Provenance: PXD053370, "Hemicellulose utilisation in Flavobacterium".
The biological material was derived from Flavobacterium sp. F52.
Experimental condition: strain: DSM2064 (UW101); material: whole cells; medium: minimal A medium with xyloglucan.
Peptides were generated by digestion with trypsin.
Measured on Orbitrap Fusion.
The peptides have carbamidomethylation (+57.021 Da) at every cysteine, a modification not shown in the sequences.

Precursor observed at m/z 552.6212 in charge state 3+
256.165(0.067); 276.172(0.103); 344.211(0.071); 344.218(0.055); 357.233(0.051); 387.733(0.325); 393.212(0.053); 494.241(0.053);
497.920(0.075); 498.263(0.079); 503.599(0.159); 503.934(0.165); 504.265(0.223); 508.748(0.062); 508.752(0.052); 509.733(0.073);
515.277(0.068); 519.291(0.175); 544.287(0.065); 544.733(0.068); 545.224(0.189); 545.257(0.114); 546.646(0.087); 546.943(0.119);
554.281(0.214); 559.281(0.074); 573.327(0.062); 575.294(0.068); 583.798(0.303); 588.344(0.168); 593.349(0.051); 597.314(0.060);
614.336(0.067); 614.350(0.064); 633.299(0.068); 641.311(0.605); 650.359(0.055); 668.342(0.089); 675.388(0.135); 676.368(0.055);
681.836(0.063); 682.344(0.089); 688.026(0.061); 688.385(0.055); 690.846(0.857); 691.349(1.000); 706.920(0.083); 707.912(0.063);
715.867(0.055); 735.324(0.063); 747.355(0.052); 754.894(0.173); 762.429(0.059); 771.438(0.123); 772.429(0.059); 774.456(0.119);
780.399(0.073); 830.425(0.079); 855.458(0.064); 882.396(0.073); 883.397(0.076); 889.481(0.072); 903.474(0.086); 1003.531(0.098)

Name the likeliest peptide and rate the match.
FKVDYNDVRPQFK (prob. 99%)

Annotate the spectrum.
276.172 [b2] | 387.733 [y6++] | 503.599 [y12+++] | 503.934 [y12+++ M+1] | 504.265 [y12+++ M+2] | 519.291 [y4] | 546.943 [p-NH3+++] | 583.798 [y9++] | 641.311 [y10++] | 675.388 [y5] | 681.836 [b11++] | 690.846 [y11++] | 691.349 [y11++ M+1] | 754.894 [y12++] | 774.456 [y6] | 882.396 [b7] | 883.397 [b7 M+1] | 889.481 [y7] | 1003.531 [y8]